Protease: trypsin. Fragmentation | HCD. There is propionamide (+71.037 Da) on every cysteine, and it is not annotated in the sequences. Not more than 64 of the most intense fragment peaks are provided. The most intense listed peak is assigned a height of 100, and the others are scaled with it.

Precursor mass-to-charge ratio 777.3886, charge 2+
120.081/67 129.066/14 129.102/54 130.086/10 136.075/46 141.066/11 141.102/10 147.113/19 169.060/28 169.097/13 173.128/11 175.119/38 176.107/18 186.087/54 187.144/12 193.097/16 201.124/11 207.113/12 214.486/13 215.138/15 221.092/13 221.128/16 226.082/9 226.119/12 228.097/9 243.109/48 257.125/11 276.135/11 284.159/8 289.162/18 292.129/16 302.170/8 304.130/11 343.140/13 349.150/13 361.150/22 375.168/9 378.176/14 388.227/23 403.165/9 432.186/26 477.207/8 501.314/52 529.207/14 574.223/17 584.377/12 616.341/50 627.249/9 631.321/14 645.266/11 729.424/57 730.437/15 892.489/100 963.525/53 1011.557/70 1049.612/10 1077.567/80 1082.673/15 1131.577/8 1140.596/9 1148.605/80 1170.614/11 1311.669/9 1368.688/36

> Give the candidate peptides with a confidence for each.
{"GQGYANAYLDIVNR": "confident, 99%"}

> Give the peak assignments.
{"y1": 175.119, "y2": 289.162, "y3": 388.227, "y4": 501.314, "y5": 616.341, "y6": 729.424, "y7": 892.489, "y8": 963.525, "y9": 1077.567, "y10": 1148.605, "y11": 1311.669, "y12": 1368.688, "b2": 186.087, "b3": 243.109, "b5": 477.207, "y10-NH3": 1131.577, "b2-NH3": 169.060, "b3-NH3": 226.082, "b6-NH3": 574.223, "b7-NH3": 645.266, "internal-GY-CO": 193.097, "internal-GY": 221.092, "internal-ANA": 257.125, "internal-GYA": 292.129, "internal-QGY": 349.150, "imm(Y)": 136.075}

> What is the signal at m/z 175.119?
m/z: 175.119 | Ion: y1 | Description: the last residue (R), charge 1+

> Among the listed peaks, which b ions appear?
b2, b3 and b5.